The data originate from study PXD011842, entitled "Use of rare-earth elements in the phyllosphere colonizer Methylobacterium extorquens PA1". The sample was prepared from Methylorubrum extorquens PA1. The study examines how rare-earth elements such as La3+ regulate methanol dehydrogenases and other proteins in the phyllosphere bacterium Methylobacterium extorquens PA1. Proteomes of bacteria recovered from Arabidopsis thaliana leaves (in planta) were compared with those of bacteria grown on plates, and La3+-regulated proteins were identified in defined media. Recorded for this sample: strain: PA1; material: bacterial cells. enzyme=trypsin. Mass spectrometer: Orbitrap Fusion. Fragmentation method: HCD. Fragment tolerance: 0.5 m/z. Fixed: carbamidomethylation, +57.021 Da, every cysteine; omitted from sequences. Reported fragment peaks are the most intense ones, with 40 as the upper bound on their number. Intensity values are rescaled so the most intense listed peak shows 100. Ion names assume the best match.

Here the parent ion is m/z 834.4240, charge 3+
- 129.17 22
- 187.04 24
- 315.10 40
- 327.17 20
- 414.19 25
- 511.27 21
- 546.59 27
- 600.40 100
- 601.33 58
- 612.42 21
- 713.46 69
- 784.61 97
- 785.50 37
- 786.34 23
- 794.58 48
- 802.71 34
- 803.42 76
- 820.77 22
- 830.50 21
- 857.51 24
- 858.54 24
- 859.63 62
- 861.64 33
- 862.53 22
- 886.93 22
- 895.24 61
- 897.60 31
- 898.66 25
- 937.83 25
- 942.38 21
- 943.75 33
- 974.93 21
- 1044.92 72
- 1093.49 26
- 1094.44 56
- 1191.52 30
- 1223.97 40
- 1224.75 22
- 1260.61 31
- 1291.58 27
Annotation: y6 = 600.40, y7 = 713.46, y8 = 784.61, y9 = 897.60, y12^2 = 612.42, y18^2 = 943.75, y20^2 = 1044.92, y21^2 = 1094.44, b2 = 187.04, b3 = 315.10, b4 = 414.19, b10^2 = 546.59, b11 = 1191.52, b15^2 = 802.71, b16^2 = 859.63, b17^2 = 895.24, y3-H2O = 327.17, b18-H2O^2 = 942.38, y8 13C = 785.50
What it could be:
1. DAQVAMSHHDVSPNDIALGVVIGR [probable]
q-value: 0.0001; From protein: Arabinose ABC transporter permease (BK022_07700, A0A1S1P7K4); Measured neutral mass: 2500.250 Da